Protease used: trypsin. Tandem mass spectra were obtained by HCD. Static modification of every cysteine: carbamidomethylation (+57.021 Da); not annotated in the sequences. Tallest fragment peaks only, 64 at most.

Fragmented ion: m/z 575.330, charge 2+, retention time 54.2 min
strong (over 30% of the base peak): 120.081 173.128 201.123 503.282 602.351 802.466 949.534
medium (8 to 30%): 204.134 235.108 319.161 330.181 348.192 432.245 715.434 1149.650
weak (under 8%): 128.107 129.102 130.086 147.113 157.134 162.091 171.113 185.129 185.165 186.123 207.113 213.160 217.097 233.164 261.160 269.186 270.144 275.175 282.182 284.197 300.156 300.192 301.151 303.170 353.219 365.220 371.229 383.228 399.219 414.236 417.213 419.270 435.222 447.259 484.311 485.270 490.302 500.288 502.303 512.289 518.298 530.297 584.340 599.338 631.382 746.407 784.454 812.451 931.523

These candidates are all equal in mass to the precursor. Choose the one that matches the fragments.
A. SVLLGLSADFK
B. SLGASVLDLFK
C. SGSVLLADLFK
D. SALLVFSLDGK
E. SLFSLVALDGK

SLFSLVALDGK, candidate E.

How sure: near certain, 99%
Explained peaks: 120.081 is imm(F), 129.102 is y_1-H2O, 130.086 is y_1-NH3, 147.113 is y_1, 157.134 is internal AL-CO, 171.113 is internal VA, 173.128 is a_2, 185.129 is internal AL, 185.165 is internal LV-CO, 186.123 is y_2-H2O, 201.123 is b_2, 204.134 is y_2, 207.113 is internal FS-CO, 213.160 is internal LV, 217.097 is internal FS-H2O, 233.164 is internal LF-CO, 235.108 is internal FS, 261.160 is internal LF, 282.182 is internal SLV-H2O, 284.197 is internal LVA, 300.156 is internal ALD, 300.192 is internal SLV, 301.151 is y_3-H2O, 319.161 is y_3, 330.181 is b_3-H2O, 348.192 is b_3, 371.229 is internal SLVA, 414.236 is y_4-H2O, 417.213 is b_4-H2O, 432.245 is y_4, 435.222 is b_4, 447.259 is internal FSLV, 485.270 is y_5-H2O, 503.282 is y_5, 530.297 is b_5-H2O, 584.340 is y_6-H2O, 602.351 is y_6, 715.434 is y_7, 784.454 is y_8-H2O, 802.466 is y_8, 931.523 is y_9-H2O, 949.534 is y_9, 1149.650 is p